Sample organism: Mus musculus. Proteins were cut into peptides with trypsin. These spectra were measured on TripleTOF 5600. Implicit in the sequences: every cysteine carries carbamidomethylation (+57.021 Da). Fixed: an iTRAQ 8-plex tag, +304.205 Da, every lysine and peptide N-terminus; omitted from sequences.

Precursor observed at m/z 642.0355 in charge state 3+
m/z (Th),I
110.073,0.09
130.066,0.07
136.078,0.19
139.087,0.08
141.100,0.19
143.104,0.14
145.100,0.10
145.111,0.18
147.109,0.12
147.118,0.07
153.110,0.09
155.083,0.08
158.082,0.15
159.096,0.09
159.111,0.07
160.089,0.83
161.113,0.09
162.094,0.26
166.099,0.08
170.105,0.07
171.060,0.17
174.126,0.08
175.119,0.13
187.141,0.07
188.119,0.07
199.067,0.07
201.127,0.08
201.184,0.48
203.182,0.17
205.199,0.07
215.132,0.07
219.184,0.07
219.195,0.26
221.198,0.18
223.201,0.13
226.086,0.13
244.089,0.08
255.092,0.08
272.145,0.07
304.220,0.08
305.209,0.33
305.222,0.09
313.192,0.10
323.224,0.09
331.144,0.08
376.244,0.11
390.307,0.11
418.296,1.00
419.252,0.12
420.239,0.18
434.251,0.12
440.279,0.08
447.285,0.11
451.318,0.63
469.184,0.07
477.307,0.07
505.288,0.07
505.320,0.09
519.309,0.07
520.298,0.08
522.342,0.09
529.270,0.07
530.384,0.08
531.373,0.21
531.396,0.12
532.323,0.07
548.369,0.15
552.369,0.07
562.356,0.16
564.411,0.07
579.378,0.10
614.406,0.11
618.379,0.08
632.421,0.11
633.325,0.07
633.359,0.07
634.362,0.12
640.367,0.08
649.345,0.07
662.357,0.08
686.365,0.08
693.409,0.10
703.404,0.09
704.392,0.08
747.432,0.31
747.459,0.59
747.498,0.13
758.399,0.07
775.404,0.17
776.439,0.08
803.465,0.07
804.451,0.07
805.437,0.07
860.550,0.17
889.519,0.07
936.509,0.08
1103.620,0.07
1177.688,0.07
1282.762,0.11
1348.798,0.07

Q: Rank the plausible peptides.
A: LITDLQDQNQK
Chance of being right: 0.99
Next best: nothing close

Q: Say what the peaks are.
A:
y1: 451.318
y2: 579.378
y3: 693.409
y5: 936.509
b1: 418.296
b2: 531.373
b3: 632.421
b4: 747.459
b5: 860.550
b7: 1103.620
y2-NH3: 562.356
y4-H2O: 803.465
y4-NH3: 804.451
b3-H2O: 614.406
a1: 390.307

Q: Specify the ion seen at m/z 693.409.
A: The signal at m/z 693.409 is annotated y3: the last 3 residues (NQK), charge 1+.